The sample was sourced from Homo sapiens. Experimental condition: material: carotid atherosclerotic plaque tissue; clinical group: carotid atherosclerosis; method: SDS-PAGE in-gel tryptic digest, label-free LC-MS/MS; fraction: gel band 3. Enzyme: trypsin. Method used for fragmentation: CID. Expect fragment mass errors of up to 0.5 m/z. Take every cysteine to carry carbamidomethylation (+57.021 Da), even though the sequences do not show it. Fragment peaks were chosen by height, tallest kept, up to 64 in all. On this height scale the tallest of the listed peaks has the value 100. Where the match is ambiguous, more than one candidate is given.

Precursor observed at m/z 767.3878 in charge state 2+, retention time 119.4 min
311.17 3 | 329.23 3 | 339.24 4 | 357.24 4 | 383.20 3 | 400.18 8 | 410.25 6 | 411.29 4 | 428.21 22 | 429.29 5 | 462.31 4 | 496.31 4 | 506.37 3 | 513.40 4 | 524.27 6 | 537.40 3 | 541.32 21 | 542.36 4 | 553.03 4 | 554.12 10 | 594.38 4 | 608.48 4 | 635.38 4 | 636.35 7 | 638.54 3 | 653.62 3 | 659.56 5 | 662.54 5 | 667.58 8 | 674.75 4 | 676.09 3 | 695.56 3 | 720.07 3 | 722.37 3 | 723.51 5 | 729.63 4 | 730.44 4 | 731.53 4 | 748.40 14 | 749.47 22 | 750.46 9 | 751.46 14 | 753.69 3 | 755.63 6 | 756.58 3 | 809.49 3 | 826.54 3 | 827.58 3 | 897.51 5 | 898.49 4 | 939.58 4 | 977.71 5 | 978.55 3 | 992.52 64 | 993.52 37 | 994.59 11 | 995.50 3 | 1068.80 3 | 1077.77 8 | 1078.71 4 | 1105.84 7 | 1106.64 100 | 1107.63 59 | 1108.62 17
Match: AEAGVPAEFSIWTR
Confidence: very low
Also possible: LANELPDWFQTAK picked at isotope +1 [very low]
More than one peptide fits the precursor and some of the fragments.
Observed mass: 1532.761 Da
Peak identities, taking the likeliest candidate: 462.31 y3, 662.54 y5, 809.49 y6, 1106.64 y9, 554.12 y9^2, 667.58 y12^2, 329.23 b4, 428.21 b5, 992.52 y8-NH3, 311.17 b4-H2O, 410.25 b5-H2O, 400.18 a5, 429.29 b5 13C, 993.52 y8-NH3 13C, 1107.63 y9 13C